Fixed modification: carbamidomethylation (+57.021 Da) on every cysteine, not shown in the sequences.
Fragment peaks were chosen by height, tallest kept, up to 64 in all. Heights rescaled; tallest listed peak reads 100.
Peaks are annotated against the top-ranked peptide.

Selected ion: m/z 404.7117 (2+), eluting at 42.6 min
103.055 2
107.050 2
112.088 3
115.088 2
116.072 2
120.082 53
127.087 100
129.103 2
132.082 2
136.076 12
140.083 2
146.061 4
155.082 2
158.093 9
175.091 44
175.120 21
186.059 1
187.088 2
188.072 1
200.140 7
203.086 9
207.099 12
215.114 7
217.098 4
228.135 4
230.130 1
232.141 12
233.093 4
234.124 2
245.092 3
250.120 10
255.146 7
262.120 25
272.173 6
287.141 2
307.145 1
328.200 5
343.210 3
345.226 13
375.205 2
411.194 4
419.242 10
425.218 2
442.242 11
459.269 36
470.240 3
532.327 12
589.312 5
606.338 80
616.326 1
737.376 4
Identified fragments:
y1+	175.120
y2+	232.141
y3+	345.226
y4+	459.269
y5+	606.338
y6+	737.376
b2+	203.086
y1-NH3+	158.093
y2-NH3+	215.114
y3-NH3+	328.200
y4-NH3+	442.242
y5-NH3+	589.312
a2+	175.091
internal NI-CO	200.140
internal NI	228.135
internal FN-CO	234.124
internal FN	262.120
internal FNI	375.205
Imm-R-NH3	112.088
Imm-F	120.082
Putative peptide: AMFNIGR 99%
Modified residues: none; Molecular formula: C35H57N11O9S; Calculated monoisotopic mass: 807.4061 Da; Cleavages seen: 6 of 6; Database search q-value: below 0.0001; Source protein: Tetratricopeptide repeat protein (FUT82_07230, A0A0B7GUI4); Measured neutral mass: 807.409 Da

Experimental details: Experimental condition: material: cell pellet. enzyme=trypsin. Instrument: Q Exactive.